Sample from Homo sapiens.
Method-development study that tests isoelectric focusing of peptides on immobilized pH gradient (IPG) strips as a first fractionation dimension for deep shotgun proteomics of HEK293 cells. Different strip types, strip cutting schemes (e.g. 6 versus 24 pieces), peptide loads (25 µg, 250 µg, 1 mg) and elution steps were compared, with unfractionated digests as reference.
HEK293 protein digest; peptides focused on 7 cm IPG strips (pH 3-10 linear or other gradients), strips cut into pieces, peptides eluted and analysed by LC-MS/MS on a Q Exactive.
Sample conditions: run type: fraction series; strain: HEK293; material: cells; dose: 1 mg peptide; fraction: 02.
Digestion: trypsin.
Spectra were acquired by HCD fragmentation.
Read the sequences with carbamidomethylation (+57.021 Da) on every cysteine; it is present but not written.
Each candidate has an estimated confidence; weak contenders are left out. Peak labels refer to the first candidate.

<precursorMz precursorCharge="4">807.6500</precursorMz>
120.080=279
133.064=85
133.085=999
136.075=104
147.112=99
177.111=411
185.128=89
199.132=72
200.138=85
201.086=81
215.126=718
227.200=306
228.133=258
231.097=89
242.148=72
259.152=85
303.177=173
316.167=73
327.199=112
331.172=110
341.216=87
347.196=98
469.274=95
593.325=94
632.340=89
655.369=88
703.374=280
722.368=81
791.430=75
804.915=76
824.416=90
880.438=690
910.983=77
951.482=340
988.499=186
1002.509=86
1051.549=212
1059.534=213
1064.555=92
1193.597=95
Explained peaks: y1 147.112, y5 593.325, y6 722.368, y8 880.438, y10 1064.555, y11 1193.597, b2 228.133, b3 341.216, b4 469.274, b6 655.369, a2 200.138, int. LAG 242.148, F immonium 120.080
ID: LNLQSVTEQSSLDDFLATAELAGTEFVAEK via the M+1 peak, 60%; alternatively LNLQSVTEQ[+0.9840]SSLDDFLATAELAGTEFVAEK, 30%
Organism: Homo sapiens; Neutral mass: 3226.571 Da (M+1 peak)